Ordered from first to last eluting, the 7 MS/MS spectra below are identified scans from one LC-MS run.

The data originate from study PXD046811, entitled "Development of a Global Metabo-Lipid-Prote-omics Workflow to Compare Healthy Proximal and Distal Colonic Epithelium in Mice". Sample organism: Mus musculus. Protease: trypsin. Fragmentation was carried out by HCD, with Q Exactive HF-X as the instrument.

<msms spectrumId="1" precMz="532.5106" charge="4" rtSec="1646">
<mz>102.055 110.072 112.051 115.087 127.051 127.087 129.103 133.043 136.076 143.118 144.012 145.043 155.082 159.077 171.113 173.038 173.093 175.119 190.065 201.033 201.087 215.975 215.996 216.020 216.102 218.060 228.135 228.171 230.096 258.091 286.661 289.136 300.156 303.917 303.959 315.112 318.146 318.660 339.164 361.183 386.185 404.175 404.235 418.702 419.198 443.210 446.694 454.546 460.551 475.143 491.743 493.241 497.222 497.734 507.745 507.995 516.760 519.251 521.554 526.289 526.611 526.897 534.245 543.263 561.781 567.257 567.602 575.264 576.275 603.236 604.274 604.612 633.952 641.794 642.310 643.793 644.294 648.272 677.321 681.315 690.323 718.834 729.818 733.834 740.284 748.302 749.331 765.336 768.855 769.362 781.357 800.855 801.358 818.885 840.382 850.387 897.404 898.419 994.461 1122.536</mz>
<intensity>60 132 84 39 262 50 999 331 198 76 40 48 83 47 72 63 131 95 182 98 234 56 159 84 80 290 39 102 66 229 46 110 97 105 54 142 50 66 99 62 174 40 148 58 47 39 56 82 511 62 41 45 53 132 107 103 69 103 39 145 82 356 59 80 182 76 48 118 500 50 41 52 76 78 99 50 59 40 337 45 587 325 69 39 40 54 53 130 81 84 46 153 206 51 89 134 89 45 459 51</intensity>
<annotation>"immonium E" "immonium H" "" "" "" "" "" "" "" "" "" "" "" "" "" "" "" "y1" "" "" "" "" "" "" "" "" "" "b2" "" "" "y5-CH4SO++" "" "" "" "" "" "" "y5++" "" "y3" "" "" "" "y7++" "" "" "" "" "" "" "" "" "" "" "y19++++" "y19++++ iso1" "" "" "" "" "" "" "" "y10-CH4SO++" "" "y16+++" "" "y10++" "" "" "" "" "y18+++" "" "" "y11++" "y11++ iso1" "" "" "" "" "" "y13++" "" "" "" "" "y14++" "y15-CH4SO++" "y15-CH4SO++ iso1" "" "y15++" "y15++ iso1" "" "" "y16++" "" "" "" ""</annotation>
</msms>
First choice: VKAEVAAGDHPTDAEM[+15.9949]KGER, probability 0.90
Matched intensity: 17% | Source protein: Peptidyl-prolyl cis-trans isomerase FKBP4 (Fkbp4, P30416) | Measured neutral mass: 2126.013 Da
Likely co-fragmented peptide: C[+57.0215]GPC[+57.0215]KPGYTGDQTR, 3+, precursor 532.90. Ions: b2 218.060, b3 315.112, b4 475.143, y4 519.251, y5 576.275, b5 603.236, y6 677.321, y7 840.382, y8 897.404, y9 994.461

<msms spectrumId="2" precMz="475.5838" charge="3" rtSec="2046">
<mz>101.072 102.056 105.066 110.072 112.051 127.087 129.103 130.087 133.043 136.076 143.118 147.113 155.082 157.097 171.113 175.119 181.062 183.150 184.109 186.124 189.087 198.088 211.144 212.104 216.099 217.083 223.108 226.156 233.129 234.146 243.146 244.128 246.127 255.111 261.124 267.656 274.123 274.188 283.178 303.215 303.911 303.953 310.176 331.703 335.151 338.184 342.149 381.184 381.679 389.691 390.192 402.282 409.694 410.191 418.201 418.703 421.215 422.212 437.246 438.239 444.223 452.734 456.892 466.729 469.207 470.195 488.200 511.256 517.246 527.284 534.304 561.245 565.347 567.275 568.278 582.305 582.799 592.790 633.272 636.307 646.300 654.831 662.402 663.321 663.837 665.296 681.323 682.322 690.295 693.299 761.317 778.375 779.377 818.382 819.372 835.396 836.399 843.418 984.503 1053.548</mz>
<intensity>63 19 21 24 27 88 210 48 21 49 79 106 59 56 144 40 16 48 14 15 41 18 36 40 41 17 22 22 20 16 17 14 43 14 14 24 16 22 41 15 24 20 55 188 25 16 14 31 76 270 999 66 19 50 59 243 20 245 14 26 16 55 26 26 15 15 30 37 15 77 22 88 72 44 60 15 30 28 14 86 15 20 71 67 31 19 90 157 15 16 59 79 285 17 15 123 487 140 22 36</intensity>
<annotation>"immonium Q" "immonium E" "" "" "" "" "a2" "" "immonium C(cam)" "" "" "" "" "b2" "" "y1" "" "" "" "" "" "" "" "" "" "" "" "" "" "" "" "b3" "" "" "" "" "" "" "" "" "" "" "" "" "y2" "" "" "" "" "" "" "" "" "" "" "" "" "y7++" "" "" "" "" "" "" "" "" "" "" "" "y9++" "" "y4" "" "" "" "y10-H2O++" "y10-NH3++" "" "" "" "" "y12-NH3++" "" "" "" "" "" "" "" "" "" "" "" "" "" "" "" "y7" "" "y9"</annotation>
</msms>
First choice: VGSQPLPGKPEC[+57.0215]R, probability 0.90
Matched intensity: 17% | Source protein: Cancer-related nucleoside-triphosphatase homolog (Ntpcr, Q9CQA9) | Measured neutral mass: 1423.730 Da
Likely co-fragmented peptide: LGPNEQYK, 2+, precursor 474.74. Ions: y1 147.113, b2 171.113, y2 310.176, y3 438.239, y4 567.275, y5 681.323, y6 778.375, y7 835.396

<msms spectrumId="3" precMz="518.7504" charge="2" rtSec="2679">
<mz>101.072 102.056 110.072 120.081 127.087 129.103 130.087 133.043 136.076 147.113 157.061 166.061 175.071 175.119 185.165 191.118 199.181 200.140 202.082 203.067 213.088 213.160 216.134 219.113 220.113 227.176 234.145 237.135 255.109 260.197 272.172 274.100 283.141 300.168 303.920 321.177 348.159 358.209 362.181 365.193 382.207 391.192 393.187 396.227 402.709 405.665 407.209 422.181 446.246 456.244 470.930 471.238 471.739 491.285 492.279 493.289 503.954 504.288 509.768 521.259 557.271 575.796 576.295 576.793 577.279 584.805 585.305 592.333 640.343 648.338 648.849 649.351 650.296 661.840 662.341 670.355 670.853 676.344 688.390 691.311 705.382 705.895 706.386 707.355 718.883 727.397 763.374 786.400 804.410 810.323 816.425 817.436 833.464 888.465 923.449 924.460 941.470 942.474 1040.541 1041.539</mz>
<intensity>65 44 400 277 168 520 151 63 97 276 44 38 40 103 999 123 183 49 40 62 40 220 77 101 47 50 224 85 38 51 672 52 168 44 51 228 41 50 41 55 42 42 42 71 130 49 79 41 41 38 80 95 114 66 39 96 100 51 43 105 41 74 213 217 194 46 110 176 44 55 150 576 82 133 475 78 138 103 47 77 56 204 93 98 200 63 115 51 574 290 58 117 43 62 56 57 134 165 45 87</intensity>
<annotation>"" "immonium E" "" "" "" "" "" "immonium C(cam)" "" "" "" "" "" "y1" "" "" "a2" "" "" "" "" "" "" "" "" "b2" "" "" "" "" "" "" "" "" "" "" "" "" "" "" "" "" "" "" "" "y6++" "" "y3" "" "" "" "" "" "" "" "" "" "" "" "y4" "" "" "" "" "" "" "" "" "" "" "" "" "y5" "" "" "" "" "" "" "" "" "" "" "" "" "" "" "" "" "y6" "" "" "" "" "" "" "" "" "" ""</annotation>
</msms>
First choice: LLC[+57.0215]EVC[+57.0215]SR, probability 0.90
Matched intensity: 8% | Source protein: Ubiquitin carboxyl-terminal hydrolase 16 (Usp16, Q99LG0) | Measured neutral mass: 1035.486 Da

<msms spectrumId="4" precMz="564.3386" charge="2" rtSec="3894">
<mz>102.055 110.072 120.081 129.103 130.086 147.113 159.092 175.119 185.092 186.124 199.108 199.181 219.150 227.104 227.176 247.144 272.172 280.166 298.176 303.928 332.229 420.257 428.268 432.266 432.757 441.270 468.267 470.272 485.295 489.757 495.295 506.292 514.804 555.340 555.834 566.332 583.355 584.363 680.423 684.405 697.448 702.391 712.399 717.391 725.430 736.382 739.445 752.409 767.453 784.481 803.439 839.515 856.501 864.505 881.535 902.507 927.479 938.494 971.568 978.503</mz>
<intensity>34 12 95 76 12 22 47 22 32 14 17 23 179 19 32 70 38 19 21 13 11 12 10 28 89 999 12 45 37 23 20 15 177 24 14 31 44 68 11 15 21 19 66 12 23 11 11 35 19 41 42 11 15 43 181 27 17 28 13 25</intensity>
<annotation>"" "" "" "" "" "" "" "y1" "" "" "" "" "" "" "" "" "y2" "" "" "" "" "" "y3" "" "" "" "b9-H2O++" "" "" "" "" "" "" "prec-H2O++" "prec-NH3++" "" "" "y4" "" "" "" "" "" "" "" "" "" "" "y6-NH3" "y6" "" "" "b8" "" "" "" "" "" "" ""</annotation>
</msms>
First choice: KASGTVRRPR, probability 0.90
Matched intensity: 8% | Source protein: Ribosomal protein L18A (Rpl18a, A0A1D5RLA0) | Measured neutral mass: 1126.663 Da

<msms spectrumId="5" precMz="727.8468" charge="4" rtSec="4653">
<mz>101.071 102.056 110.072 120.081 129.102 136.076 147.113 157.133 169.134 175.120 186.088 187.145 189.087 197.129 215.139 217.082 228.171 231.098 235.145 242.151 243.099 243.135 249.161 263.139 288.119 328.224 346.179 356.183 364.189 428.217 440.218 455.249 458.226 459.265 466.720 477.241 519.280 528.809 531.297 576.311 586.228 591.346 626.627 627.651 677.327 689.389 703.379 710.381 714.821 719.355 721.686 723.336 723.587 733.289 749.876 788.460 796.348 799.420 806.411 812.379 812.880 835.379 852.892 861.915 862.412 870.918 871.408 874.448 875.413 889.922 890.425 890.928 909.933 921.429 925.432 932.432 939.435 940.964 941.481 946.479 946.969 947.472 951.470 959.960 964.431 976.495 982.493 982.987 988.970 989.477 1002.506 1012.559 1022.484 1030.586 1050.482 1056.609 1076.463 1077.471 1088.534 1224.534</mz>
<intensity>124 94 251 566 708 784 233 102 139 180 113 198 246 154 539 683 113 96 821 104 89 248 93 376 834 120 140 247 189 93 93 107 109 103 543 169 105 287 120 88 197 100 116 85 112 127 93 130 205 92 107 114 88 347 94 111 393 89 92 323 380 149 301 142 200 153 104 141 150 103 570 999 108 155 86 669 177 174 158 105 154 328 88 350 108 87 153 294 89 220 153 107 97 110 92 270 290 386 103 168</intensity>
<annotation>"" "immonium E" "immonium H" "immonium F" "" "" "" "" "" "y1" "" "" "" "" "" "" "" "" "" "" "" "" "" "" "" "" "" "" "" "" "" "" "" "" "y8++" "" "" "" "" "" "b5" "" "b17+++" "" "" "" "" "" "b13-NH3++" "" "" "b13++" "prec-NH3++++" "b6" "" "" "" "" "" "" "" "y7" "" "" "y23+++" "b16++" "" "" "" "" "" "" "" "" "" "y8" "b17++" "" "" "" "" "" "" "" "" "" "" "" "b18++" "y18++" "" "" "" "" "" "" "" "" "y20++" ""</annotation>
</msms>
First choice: HGEDFFPTSNSLLHGTHVPSSEEIDR, probability 0.90
Matched intensity: 20% | Source protein: Pre-mRNA-splicing factor SYF2 (Syf2, Q9D198) | Measured neutral mass: 2907.358 Da

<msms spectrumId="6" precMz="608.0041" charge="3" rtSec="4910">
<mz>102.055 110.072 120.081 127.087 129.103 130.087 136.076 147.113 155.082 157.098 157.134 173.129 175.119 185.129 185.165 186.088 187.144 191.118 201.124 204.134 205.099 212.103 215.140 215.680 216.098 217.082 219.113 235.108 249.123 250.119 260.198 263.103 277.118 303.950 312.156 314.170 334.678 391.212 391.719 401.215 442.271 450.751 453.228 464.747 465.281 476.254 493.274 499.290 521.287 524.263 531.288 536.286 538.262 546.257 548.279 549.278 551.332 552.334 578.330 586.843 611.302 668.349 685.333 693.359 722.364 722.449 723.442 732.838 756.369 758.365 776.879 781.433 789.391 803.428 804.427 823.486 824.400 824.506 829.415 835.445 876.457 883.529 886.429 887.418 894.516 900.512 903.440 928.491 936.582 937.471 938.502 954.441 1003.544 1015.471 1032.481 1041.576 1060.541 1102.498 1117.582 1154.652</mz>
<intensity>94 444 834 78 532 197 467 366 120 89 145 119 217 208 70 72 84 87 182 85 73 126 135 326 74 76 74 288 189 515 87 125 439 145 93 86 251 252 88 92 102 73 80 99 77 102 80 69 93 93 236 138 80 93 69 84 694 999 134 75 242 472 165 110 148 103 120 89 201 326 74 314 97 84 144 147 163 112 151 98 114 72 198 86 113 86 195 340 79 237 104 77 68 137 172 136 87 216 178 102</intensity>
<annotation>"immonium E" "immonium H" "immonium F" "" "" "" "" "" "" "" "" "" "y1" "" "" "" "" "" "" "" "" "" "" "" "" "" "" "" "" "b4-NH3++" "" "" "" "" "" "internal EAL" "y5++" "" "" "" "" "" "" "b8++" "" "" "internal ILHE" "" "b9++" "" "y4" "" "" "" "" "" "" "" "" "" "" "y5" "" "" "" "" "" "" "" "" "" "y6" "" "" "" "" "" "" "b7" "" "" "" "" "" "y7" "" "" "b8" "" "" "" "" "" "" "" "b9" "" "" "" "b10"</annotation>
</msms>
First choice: FPDREALVILHENIR, probability 0.90
Matched intensity: 26% | Source protein: Medium-chain acyl-CoA ligase ACSF2, mitochondrial (Acsf2, Q8VCW8) | Measured neutral mass: 1820.990 Da
Likely co-fragmented peptide: ISEQFSAMFR, 2+, precursor 608.30. Ions: b2 201.124, y3 453.228, y4 524.263, y6 758.365, y7 886.429, y8 1015.471, y9 1102.498

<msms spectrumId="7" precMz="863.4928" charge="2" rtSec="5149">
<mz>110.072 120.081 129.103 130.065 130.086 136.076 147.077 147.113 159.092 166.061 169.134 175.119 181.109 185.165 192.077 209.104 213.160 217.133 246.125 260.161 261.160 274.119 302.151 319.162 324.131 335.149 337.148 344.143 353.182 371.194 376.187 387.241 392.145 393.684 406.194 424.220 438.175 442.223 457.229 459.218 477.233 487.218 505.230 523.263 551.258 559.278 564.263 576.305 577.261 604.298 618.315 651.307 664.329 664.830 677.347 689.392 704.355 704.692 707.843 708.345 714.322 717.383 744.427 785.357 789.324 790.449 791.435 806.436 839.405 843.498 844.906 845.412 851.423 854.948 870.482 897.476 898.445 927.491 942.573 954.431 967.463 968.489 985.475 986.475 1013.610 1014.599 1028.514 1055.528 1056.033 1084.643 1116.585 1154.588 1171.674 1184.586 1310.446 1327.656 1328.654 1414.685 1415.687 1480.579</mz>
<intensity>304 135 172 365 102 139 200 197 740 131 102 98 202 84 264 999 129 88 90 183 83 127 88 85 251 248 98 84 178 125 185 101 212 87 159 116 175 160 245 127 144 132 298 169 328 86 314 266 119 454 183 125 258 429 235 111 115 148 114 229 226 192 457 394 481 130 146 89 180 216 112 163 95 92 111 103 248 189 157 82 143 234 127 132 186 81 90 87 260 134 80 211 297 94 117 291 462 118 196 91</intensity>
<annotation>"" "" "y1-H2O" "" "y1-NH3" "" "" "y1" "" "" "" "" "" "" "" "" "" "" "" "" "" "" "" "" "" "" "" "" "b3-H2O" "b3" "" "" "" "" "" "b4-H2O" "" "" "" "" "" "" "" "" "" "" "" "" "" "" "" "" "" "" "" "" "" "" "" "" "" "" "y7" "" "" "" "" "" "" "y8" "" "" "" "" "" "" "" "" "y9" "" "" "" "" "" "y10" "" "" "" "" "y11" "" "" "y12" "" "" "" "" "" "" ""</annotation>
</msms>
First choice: ELQALSAAVVPSAQTLK, probability 0.90
Matched intensity: 12% | Source protein: cGMP-specific 3',5'-cyclic phosphodiesterase (Pde5a, Q8CG03) | Measured neutral mass: 1724.971 Da
Likely co-fragmented peptide: AHDGGIYAISWSPDSTHLLSASGDK, 3+, precursor 862.41. Ions: b2 209.104, y3 319.162, b3 324.131, y4 406.194, b5 438.175, y5 477.233, b6 551.258, y6 564.263, y7 677.347, b7 714.322, b8 785.357, b9 898.445, y9 927.491, b10 985.475, y13 1327.656, y14 1414.685